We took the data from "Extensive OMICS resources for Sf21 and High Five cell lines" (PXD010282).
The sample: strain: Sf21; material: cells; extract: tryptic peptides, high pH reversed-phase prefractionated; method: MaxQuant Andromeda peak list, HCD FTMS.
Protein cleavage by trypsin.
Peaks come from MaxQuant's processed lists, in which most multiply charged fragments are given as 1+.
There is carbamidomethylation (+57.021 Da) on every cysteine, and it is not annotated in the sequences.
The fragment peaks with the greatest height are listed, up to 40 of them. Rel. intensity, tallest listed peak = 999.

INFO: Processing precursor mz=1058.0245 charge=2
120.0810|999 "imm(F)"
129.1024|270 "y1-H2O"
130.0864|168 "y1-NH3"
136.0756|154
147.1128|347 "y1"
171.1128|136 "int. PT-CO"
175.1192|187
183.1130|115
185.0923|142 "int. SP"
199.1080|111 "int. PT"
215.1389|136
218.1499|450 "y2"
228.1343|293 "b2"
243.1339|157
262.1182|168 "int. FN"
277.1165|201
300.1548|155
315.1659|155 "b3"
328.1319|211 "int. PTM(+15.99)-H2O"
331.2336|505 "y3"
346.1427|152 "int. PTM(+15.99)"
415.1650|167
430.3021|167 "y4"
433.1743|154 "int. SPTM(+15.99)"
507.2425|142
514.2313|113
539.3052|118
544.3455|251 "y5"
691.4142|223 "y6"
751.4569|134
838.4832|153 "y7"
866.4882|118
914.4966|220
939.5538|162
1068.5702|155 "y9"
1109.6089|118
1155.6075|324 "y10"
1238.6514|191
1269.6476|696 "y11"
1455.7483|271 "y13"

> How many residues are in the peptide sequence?
19 residues long.

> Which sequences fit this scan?
LNSPTM(+15.99)SVNSETFFNVLAK
ID confidence: 0.99
Alternatives: n/a

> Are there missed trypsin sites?
Count: 0.

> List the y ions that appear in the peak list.
y1, y2, y3, y4, y5, y6, y7, y9, y10, y11 and y13.

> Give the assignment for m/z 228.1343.
m/z 228.1343 is assigned as b2, that is, the first 2 residues (LN), charge 1+.

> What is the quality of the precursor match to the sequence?
-0.5 ppm, based on a calculated m/z of 1058.0250.